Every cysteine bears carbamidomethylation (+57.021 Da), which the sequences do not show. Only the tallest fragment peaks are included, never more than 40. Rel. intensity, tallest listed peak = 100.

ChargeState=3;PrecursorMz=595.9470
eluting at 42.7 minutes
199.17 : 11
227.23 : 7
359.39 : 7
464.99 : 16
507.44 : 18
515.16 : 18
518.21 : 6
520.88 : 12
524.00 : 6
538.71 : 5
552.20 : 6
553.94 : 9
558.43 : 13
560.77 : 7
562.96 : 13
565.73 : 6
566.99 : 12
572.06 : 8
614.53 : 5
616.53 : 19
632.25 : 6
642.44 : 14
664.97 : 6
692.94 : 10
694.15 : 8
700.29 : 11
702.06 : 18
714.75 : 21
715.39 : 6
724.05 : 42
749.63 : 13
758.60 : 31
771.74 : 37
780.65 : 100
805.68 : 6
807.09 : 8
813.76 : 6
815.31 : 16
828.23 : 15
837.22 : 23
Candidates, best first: {"LLIYDASNLETGVPSR, carrying a calcium ion in place of two protons (+37.947 Da) at an undetermined site": "90%"}
From protein: Immunoglobulin kappa variable 1-33 (IGKV1-33, P01594)
Species: Homo sapiens
Precursor neutral mass: 1784.819 Da
Fragment matches: a2 199.17, b2 227.23, y3 359.39, b8++ 464.99, y5 515.16, y11++ 565.73, y6 616.53, y12++ 642.44, b12++ 664.97, b13++ or y13-H2O++ 714.75, y13++ 724.05, y14++ 780.65, y15++ 837.22

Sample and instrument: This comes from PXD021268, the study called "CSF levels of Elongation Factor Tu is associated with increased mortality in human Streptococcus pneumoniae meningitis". Material from Homo sapiens was analysed. The sample: material: cerebrospinal fluid; clinical group: pneumococcal meningitis; time: hospital admission, before antibiotics. The proteins were cleaved with trypsin. The mass spectrometer used was LTQ Orbitrap, with CID as the fragmentation method. Low-resolution MS/MS; allow 0.5 m/z on fragment masses.